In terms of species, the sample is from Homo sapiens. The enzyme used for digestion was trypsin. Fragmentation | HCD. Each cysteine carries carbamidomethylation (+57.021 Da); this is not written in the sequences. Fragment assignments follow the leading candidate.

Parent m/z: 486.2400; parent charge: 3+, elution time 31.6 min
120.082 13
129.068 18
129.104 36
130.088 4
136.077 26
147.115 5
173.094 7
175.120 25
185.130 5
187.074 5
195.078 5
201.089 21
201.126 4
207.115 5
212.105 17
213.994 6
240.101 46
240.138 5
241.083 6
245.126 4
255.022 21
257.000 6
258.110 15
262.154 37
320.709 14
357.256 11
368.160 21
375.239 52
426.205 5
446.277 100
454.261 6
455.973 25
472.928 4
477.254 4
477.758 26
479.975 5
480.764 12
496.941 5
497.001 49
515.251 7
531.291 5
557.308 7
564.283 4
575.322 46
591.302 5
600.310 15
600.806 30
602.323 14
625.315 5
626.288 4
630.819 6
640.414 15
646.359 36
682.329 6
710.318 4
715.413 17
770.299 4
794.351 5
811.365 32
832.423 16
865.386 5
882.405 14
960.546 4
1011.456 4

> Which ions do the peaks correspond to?
173.09 (EA-CO internal); 175.12 (y1); 185.13 (AL internal); 187.07 (GE internal); 201.09 (EA internal); 201.13 (LS internal); 212.11 (a2); 240.10 (b2); 245.13 (y2-NH3); 258.11 (QE internal); 262.15 (y2); 368.16 (b3); 375.24 (y3); 446.28 (y4); 480.76 (y9++); 557.31 (y5-H2O); 575.32 (y5); 600.31 (y11-H2O++); 600.81 (y11-NH3++); 646.36 (y6); 682.33 (b6); 811.37 (b7); 832.42 (y8); 882.41 (b8); 1011.46 (b9)

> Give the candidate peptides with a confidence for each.
(pyro)-QQQEKGEAEALSR
Confidence: confident
Next best: -

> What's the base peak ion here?
That peak, m/z 446.277, is y4: the last 4 residues (ALSR), charge 1+.

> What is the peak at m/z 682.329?
Peak at m/z 682.329, assigned b6: the first 6 residues (QQQEKG), charge 1+.

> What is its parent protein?
Partner of Y14 and mago (PYM1, Q9BRP8), residues 99 to 111.